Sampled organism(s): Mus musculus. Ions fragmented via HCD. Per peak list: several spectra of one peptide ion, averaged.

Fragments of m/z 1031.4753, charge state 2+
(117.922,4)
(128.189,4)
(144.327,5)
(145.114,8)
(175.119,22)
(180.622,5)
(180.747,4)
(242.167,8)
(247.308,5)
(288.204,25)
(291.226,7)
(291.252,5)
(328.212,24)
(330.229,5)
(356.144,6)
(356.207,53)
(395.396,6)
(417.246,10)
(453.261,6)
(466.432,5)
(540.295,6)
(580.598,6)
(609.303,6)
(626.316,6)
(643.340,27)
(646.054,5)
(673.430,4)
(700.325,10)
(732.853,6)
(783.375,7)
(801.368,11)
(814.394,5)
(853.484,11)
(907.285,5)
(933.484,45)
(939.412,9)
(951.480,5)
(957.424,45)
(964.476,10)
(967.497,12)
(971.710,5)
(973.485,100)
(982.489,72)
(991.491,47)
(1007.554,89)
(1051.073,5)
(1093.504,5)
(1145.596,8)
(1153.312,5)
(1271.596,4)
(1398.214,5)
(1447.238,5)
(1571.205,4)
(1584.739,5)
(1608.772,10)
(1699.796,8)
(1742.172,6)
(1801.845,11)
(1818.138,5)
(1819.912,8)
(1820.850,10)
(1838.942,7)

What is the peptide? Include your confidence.
[iTRAQ4plex]-PNPSC[Carbamidomethyl]TSS[Phospho]PGPLPEEIR
Conf.: good, 85%
Other possibilities: [iTRAQ4plex]-PNPSC[Carbamidomethyl]TS[Phospho]SPGPLPEEIR (speculative, 10%)

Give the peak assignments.
175.119 y1 | 288.204 y2 | 417.246 y3 | 643.340 y5 | 853.484 y7 | 1007.554 y9 | 242.167 b1 | 356.207 b2 | 453.261 b3 | 540.295 b4 | 700.325 b5 | 801.368 b6 | 626.316 y5-NH3 | 1608.772 y15-H3PO4 | 783.375 b6-H2O | 957.424 b8-H3PO4 | 328.212 a2 | 982.489 precursor-H3PO4^2+ | 356.144 PEE internal

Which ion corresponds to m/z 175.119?
The peak at m/z 175.119 is assigned to y1, which represents the last residue (R), charge 1+.

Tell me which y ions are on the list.
y1, y2, y3, y5, y7 and y9.

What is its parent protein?
Src kinase-associated phosphoprotein 2 (Skap2, Q3UND0), residues 2 to 18.